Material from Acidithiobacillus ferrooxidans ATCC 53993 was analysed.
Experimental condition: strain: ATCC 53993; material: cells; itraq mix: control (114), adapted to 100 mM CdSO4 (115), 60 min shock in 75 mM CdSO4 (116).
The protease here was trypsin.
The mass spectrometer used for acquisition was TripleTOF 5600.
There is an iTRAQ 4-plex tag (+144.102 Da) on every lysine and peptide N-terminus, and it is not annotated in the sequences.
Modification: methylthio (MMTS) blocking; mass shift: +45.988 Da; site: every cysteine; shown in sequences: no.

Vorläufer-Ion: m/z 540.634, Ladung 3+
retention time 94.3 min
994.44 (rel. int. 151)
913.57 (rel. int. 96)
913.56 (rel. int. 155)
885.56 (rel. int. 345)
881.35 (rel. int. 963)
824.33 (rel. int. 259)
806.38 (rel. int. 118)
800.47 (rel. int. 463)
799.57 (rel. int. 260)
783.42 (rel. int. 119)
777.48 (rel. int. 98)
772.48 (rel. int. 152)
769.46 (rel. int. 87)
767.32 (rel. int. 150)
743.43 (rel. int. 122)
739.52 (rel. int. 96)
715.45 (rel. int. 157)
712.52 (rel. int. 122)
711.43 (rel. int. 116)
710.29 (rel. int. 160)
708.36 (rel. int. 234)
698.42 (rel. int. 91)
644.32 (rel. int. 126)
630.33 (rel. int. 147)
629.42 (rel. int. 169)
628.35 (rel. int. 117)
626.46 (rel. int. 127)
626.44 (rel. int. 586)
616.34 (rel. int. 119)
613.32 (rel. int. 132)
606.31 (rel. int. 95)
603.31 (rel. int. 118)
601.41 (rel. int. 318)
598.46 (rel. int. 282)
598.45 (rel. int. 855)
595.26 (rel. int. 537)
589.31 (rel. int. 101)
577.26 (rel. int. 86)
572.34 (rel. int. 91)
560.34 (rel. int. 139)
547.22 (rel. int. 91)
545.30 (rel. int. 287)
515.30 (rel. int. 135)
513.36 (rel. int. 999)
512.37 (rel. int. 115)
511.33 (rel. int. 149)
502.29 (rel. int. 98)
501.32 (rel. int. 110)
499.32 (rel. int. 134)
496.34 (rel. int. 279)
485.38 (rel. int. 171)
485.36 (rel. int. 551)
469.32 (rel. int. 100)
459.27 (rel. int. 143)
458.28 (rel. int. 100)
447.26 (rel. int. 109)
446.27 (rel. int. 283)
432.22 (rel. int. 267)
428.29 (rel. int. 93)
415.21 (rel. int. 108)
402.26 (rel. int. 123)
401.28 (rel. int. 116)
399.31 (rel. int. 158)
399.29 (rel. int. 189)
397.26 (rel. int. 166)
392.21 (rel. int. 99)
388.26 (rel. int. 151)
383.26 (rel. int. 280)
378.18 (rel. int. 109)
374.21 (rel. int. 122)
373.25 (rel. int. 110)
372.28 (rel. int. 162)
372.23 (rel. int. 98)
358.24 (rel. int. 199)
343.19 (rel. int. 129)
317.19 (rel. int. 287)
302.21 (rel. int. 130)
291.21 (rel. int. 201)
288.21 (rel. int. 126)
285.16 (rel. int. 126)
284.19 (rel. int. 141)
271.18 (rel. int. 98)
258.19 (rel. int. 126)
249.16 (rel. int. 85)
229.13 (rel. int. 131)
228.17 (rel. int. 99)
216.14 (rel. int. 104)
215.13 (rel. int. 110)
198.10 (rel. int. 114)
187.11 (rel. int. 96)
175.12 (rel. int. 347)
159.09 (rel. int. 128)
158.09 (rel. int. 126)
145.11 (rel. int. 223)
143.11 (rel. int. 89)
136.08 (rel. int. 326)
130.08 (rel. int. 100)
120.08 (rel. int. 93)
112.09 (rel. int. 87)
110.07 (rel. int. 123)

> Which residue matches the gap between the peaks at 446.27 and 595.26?
Observed 148.99, residue mass 149.00, matched to cysteine (C) with methylthio (MMTS) blocking.

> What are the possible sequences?
RVLIIGGGDCGTLR
ID confidence: 0.99

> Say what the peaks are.
158.09	y1-NH3
175.12	y1
215.13	y4-NH3²⁺
271.18	y2-NH3
288.21	y2
372.23	y3-NH3
372.28	a2
383.26	b2-NH3
446.27	y4
485.36	a3
496.34	b3-NH3
513.36	b3
577.26	y5-H2O
595.26	y5
598.45	a4
626.44	b4
710.29	y6
739.52	b5
767.32	y7
824.33	y8
881.35	y9
994.44	y10

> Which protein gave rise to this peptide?
Polyamine aminopropyltransferase (speE, A0A2W1K744), residues 81 to 94.

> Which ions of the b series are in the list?
b3, b4 and b5.

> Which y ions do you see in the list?
y1, y2, y4, y5, y6, y7, y8, y9 and y10.

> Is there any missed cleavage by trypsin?
Missed sites: 1, after R1.